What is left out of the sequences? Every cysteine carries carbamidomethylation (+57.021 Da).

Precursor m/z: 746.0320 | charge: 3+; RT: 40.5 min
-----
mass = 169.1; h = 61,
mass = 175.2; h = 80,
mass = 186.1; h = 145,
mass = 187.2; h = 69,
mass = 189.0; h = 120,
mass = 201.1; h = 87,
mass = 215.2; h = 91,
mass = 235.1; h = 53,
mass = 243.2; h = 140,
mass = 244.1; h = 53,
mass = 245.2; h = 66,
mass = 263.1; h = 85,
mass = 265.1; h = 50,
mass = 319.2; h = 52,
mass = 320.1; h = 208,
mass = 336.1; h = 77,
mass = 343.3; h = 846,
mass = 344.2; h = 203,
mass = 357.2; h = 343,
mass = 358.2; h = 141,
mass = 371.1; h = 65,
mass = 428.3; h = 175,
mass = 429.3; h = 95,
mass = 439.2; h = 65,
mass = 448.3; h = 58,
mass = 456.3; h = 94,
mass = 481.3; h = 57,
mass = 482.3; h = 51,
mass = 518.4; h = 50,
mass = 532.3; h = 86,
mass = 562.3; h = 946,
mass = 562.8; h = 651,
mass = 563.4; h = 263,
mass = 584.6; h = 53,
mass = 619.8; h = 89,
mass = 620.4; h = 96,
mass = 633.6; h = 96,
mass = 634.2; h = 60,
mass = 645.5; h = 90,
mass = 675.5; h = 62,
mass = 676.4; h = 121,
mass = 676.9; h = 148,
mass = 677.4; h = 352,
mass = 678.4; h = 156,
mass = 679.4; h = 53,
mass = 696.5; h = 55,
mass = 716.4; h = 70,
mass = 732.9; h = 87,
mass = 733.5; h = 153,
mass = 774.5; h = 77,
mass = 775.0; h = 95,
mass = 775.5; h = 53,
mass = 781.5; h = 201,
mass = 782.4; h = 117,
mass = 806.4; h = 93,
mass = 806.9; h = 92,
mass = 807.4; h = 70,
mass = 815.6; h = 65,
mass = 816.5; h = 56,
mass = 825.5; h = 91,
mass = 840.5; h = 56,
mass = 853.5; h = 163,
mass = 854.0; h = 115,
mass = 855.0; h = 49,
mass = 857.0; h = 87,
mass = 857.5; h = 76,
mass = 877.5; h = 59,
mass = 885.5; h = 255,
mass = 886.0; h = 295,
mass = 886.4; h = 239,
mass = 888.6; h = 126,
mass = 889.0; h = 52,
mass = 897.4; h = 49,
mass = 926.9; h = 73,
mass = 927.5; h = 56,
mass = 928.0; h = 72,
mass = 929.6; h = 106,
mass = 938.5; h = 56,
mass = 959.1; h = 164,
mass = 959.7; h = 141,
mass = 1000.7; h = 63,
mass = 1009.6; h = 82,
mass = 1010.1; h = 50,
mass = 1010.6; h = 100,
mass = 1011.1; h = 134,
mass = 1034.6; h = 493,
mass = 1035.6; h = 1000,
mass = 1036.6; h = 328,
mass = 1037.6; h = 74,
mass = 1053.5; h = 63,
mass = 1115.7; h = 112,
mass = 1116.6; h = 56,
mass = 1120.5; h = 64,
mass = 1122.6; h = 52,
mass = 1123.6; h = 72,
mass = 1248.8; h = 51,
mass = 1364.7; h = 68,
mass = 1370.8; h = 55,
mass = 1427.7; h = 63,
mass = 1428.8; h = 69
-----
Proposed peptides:
* MGMFGTM[Oxidation]IIDPAIRPMDPAR [almost certain]
Mods: oxidation on M7 | Calculated mass: 2235.0673 Da | Mass error: +3.1 ppm | Cleavages seen: 10 of 19 | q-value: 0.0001 | Taxon: Nitrosopumilus maritimus | Measured neutral mass: 2235.074 Da | Residues whose order the peaks leave open: M1-G2, F4-G5, P11-D17, P18-A19
Assigned peaks: 175.2 -> y1, 343.3 -> y3, 1123.6 -> y10, 562.3 -> y10++, 619.8 -> y11++, 676.9 -> y12++, 732.9 -> y13++, 806.4 -> y14++, 857.0 -> y15++, 959.1 -> y17++, 189.0 -> b2, 320.1 -> b3, 1009.6 -> y9-NH3, 885.5 -> y16++ or b8

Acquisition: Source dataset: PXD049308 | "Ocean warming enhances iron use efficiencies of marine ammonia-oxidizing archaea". The sample derives from Nitrosopumilus maritimus SCM1. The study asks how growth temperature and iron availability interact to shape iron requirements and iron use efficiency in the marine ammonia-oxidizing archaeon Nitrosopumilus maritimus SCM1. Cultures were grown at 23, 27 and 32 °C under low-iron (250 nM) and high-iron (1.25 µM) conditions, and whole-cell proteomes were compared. Experimental condition: strain: SCM1; material: whole cells; medium: trace metal clean medium with 1 mM ammonia. The proteins were cleaved with trypsin. Instrument of acquisition: Orbitrap Fusion. MS2 resolution: low (0.5 m/z tolerance).